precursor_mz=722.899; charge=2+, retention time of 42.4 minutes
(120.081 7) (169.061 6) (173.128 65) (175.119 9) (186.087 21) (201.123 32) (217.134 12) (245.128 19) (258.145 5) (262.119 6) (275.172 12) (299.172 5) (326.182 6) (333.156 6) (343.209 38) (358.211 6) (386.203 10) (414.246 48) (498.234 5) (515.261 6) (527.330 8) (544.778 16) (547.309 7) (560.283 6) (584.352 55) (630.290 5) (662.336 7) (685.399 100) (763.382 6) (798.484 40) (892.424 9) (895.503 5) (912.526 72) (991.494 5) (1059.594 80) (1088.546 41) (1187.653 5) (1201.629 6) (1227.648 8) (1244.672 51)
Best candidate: SIGQFNLTGIAPAR
Estimated probability: 0.99
PTMs: none | Theoretical neutral mass: 1443.7834 Da | Bond coverage: 11 of 13 | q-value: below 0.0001 | Protein: Chaperone protein DnaK (dnaK, A0A2G8I9B2) | Species: Prevotella intermedia | Observed mass: 1443.783 Da | Residues whose order the peaks leave open: S1-I2, P12-A13
Peak identities: 175.119: y1+ +R; 343.209: y3+ +PA; 414.246: y4+ +A; 527.330: y5+ +I; 584.352: y6+ +G; 685.399: y7+ +T; 798.484: y8+ +L; 912.526: y9+ +N; 1059.594: y10+ +F; 1187.653: y11+ +Q; 1244.672: y12+ +G; 201.123: b2+ +SI; 258.145: b3+ +G; 386.203: b4+ +Q; 326.182: y3-NH3+; 895.503: y9-NH3+; 1227.648: y12-NH3+; 515.261: b5-H2O+; 630.290: b6-NH3+; 173.128: a2+; 358.211: a4+; 186.087: int GQ; 262.119: int FN; 299.172: int IGQ; 333.156: int GQF; 120.081: imm(F)

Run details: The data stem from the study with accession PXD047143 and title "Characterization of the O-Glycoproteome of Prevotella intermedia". Source species: Prevotella intermedia ATCC 25611 = DSM 20706. Experimental condition: strain: ATCC 25611. Proteolysis: trypsin. The spectra were recorded on Orbitrap Fusion Lumos.